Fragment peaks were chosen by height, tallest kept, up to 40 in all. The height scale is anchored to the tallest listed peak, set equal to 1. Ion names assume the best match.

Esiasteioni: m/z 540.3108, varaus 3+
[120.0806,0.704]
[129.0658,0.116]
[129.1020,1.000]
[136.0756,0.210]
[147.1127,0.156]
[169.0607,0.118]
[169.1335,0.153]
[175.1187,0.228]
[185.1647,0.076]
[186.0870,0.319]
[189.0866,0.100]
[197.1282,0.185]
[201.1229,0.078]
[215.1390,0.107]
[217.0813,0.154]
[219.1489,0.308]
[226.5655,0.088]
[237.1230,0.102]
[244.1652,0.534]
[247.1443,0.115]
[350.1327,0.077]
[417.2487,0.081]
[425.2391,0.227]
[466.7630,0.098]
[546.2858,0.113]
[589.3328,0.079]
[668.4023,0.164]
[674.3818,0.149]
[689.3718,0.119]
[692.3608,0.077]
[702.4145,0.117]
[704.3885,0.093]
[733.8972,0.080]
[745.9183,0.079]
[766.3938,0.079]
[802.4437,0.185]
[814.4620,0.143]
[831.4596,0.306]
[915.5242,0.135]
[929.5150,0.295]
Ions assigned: 136.0756 imm. Y; 175.1187 y1; 417.2487 y3; 546.2858 y4; 674.3818 y5; 689.3718 y11^2; 704.3885 b6; 745.9183 y12^2; 802.4437 y6; 915.5242 y7
Proposed peptides:
  KLGYELIQKELER (confidence 99%)
Mods: none
Calculated monoisotopic mass: 1617.9090 Da
Protein match: Iron-only hydrogenase maturation protein HydG (Ferpe_0289, H9UA87)
Protein positions: 434-446
Species: Fervidobacterium pennivorans
Observed mass: 1617.911 Da

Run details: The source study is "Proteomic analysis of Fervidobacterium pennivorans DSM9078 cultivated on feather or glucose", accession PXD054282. The sample originates from Fervidobacterium pennivorans DSM 9078. For digestion, trypsin was used. Tandem mass spectra were obtained on Orbitrap Exploris 480.